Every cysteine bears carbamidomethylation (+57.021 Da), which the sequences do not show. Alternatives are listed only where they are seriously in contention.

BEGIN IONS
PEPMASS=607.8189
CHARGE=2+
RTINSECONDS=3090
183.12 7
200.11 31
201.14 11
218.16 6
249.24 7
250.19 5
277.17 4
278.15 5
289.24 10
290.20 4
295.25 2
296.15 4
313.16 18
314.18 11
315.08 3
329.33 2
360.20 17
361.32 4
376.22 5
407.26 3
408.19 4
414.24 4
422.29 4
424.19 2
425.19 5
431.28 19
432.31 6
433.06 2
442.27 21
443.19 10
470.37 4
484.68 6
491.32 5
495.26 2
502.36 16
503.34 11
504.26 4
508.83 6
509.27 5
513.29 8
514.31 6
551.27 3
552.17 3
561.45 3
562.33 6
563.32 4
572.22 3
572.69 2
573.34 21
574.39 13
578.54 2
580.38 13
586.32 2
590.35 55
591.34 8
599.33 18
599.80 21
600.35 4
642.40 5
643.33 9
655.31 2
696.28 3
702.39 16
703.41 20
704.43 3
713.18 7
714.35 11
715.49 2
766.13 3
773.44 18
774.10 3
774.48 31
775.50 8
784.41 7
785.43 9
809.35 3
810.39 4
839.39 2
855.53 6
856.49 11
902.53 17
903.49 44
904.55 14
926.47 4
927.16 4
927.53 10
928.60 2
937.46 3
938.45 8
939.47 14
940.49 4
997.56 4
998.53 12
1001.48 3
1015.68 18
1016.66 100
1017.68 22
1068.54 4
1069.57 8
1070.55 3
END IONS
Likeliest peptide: AQLEAEAAAAAAK
Confidence in the match: 99%
Elemental formula: C51H87N15O19
Theoretical neutral mass: 1213.6303 Da
Precursor error: -5.8 ppm
Bond coverage: 11 of 12
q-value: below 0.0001
From protein: Ribosome biogenesis protein NOP53 (AB1Y20_013265, A0AB34IL11)
Location: 239-251
Stretches of unproven order: A1-Q2
Ions assigned: b2-NH3 at 183.12; b2 at 200.11; y2 at 218.16; y3 at 289.24; b3-H2O at 295.25; b3-NH3 at 296.15; b3 at 313.16; y4 at 360.20; y4 isotope at 361.32; b4-H2O at 424.19; b4-NH3 at 425.19; y5 at 431.28; y5 isotope at 432.31; b4 at 442.27; b5-H2O at 495.26; y6 at 502.36; b5 at 513.29; y7 at 573.34; b6 at 642.40; b7-NH3 at 696.28; y8 at 702.39; y9 at 773.44; b8 at 784.41; b9 at 855.53; y10 at 902.53; b10 at 926.47; y11-NH3 at 998.53; y11 at 1015.68; b12 at 1068.54

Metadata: The sample analysed here came from Prymnesium parvum. Experimental condition: strain: 12B1; material: lyophilized cell pellet; extract: tryptic peptides (urea/SDS lysate). Proteolysis was carried out with trypsin. MS instrument: Orbitrap Fusion | fragmentation: CID. Fragments were measured at unit resolution, so match them within 0.5 m/z.